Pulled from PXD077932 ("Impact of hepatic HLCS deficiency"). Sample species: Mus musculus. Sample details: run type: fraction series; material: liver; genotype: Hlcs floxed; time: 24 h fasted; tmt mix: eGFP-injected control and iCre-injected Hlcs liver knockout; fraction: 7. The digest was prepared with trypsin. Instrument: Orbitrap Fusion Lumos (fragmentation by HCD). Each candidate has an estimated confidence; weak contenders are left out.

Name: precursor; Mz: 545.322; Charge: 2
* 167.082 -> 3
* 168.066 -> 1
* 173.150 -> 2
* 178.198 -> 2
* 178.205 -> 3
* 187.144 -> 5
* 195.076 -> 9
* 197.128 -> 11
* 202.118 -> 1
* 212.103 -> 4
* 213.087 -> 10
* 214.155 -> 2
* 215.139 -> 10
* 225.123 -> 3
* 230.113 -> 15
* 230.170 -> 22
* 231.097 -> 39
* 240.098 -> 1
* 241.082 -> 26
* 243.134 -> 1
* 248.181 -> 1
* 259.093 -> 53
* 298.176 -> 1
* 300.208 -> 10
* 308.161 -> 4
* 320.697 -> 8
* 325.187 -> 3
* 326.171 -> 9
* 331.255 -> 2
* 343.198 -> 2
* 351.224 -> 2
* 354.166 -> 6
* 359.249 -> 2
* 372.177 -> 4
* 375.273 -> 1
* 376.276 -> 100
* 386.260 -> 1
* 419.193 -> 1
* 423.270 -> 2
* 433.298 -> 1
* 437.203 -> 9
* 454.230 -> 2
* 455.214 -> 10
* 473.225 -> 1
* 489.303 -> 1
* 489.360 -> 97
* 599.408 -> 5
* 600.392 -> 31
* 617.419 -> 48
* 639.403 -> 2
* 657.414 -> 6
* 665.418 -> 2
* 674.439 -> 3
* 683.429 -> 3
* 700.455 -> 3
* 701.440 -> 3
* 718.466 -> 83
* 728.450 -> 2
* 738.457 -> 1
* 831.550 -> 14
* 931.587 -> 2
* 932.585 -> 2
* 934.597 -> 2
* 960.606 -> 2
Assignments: y1 +K(+229.16) (376.276), y2 +L (489.360), y3 +Q (617.419), y4 +T (718.466), y5 +I (831.550), b2 +EE (259.093), b3 +I (372.177), b4 +T (473.225), y1-NH3 (359.249), y3-H2O (599.408), y3-NH3 (600.392), y4-H2O (700.455), y4-NH3 (701.440), y4-NH3++ (351.224), b2-H2O (241.082), b3-H2O (354.166), b4-H2O (455.214), a2 (231.097), int. IT-CO (187.144), int. IT-H2O (197.128), int. TQ-CO (202.118), int. TQ-H2O (212.103), int. IT (215.139), int. EI-H2O (225.123), int. TQ (230.113), int. EI (243.134), int. ITQ-H2O (325.187), int. ITQ (343.198), cleaved tag (230.170)
Peptide call: EEITQLK(+229.16) 0.99
Modifications: a TMT 6/10/11-plex tag on K7 | Chemical formula: C45[13C]4H85N10[15N]O16 | Neutral mass: 1088.629 Da